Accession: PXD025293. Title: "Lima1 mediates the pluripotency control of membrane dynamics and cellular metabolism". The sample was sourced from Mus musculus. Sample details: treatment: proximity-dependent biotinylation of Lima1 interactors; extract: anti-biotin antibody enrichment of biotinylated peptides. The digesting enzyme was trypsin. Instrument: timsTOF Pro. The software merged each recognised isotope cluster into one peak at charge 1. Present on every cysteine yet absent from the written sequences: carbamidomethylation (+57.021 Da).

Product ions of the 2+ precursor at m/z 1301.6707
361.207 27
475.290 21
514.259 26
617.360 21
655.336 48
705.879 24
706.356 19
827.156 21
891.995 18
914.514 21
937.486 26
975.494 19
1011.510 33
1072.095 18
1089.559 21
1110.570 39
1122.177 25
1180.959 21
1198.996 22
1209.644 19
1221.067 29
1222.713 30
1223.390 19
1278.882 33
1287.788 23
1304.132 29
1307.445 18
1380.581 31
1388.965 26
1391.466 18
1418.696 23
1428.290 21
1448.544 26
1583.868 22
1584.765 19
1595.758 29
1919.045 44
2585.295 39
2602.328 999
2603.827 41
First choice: AEVQNLGGELVVSGVDSAM[Oxidation]SLIQAAK
Estimated probability: 0.60
Other candidates: something unlisted (confidence 0.40)
Measured neutral mass: 2601.327 Da
Ion assignments: 655.336 = b6; 937.486 = y19-NH3++; 1011.510 = b10; 1110.570 = b11; 1209.644 = b12; 2602.328 = p